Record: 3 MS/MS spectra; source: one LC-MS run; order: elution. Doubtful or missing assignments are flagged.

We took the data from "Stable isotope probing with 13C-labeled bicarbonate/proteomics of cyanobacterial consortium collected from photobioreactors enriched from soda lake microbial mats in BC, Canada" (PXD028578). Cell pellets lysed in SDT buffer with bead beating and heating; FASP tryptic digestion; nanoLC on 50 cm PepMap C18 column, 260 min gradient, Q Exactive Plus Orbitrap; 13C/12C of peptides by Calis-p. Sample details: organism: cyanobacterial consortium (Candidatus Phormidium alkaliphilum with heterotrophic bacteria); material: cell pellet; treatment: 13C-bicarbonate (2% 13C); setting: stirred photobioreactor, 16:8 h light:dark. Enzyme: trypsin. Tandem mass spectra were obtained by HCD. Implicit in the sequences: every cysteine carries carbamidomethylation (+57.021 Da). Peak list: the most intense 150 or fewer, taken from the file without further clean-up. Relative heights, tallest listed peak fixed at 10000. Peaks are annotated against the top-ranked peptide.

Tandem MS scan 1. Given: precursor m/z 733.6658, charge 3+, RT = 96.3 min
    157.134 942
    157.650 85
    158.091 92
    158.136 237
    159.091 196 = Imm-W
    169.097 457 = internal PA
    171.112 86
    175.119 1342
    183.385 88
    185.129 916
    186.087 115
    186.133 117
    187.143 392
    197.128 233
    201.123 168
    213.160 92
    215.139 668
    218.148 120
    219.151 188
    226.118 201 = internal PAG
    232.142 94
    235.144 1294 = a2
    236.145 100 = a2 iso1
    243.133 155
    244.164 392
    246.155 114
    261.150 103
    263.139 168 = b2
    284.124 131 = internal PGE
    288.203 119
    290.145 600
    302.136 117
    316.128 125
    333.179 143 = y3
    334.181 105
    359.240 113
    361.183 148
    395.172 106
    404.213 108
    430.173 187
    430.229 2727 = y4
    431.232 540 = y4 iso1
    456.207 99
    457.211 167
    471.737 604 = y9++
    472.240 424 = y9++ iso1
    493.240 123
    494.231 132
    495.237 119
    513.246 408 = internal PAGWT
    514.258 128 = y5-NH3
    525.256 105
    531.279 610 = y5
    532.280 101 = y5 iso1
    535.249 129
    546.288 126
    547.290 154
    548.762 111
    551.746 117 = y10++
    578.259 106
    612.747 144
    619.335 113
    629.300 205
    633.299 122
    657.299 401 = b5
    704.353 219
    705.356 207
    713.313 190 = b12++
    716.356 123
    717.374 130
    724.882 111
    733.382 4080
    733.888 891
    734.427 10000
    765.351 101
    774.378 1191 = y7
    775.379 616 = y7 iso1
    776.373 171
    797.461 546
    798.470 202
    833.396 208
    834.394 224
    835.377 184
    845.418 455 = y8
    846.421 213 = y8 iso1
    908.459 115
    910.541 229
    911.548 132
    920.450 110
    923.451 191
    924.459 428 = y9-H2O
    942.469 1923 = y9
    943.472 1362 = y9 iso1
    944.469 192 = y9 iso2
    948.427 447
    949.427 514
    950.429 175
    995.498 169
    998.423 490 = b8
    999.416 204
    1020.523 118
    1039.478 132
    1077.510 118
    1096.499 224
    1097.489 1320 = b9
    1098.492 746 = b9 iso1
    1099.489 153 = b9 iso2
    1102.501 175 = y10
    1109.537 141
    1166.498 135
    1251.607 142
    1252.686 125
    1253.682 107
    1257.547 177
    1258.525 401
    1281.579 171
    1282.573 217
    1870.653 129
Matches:
- YVQEHPDEVCPAGWTPGEK (99%)

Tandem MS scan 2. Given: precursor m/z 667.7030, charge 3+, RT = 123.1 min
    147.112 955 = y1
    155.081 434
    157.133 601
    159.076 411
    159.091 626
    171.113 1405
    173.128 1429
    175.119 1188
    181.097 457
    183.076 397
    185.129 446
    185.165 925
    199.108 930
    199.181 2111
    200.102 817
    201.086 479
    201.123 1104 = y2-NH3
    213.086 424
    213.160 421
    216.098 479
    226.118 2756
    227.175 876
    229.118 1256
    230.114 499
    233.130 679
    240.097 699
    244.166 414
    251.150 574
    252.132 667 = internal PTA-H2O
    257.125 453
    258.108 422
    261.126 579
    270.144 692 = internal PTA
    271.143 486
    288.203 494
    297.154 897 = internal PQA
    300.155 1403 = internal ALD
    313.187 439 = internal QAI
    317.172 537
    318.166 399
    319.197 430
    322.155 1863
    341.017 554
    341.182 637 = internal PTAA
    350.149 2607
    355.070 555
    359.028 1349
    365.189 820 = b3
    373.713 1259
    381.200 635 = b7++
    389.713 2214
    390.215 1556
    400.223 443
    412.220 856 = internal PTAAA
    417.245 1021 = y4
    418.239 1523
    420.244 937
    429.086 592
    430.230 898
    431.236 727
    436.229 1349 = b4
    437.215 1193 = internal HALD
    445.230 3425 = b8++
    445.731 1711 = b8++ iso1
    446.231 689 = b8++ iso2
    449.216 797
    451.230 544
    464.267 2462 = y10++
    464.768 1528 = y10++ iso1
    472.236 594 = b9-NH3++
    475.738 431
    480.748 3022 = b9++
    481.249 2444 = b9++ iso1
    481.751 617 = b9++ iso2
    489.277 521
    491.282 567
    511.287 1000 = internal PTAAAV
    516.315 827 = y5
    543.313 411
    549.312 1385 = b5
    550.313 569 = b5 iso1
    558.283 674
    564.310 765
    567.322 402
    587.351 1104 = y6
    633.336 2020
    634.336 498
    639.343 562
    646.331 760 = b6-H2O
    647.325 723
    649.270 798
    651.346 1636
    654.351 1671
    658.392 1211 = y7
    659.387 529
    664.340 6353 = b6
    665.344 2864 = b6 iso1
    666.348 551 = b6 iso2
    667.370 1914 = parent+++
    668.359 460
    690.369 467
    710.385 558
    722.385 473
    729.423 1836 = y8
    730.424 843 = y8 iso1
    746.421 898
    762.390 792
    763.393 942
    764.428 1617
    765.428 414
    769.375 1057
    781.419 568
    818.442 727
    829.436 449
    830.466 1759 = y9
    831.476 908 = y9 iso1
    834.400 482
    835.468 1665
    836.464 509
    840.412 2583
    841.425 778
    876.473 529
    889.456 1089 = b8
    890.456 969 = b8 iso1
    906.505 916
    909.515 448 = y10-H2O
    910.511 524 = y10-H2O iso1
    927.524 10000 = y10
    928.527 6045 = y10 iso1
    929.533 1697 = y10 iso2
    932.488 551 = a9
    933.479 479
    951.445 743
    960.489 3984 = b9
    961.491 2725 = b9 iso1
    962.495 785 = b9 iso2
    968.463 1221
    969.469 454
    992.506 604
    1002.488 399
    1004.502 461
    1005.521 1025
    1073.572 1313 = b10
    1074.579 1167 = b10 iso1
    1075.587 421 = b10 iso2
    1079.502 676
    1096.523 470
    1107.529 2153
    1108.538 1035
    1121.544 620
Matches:
- NIHALDPQAIPTAAAVQAAK isolated at M+1 (99%)

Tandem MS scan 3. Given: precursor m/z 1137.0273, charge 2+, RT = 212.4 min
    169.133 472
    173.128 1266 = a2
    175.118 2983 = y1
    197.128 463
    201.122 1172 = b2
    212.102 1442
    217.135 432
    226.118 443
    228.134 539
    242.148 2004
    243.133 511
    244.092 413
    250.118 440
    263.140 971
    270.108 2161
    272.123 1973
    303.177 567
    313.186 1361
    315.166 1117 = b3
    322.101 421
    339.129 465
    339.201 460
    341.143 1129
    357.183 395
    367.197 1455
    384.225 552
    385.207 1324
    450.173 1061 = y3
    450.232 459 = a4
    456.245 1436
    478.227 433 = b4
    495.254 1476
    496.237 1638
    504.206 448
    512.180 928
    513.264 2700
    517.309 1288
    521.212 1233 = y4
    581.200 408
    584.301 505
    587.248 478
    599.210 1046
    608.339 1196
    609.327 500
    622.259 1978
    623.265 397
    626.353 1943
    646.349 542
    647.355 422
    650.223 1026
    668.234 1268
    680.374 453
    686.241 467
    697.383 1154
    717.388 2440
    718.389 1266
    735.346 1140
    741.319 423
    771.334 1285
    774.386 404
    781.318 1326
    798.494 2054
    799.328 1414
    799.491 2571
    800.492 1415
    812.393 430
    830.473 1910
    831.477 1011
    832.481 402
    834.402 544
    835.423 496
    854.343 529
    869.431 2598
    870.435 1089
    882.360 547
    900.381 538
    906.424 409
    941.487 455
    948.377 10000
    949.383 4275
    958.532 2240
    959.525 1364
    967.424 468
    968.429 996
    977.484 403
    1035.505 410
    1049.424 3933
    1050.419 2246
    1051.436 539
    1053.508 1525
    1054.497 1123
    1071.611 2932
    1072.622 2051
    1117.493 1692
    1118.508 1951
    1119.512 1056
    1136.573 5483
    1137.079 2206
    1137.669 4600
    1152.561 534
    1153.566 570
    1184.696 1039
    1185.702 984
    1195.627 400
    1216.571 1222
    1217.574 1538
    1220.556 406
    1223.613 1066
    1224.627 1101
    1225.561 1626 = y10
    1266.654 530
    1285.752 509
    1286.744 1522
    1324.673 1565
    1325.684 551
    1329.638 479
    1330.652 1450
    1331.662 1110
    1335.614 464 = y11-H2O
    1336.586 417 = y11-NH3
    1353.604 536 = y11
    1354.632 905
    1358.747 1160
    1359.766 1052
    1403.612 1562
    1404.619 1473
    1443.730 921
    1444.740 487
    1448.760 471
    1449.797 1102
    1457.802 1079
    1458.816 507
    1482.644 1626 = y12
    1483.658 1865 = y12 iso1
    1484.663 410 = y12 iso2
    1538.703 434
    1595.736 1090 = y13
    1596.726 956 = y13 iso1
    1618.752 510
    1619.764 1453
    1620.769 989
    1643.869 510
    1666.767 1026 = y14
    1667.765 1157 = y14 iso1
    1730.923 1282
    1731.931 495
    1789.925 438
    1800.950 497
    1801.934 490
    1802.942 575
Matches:
- SLNYQALEQFEEVLSACDR isolated at M+1 (60%)
- SLNYQ[+0.9840]ALEQFEEVLSACDR (25%)
A deamidated peptide is hard to tell from a heavier isotope of the unmodified one.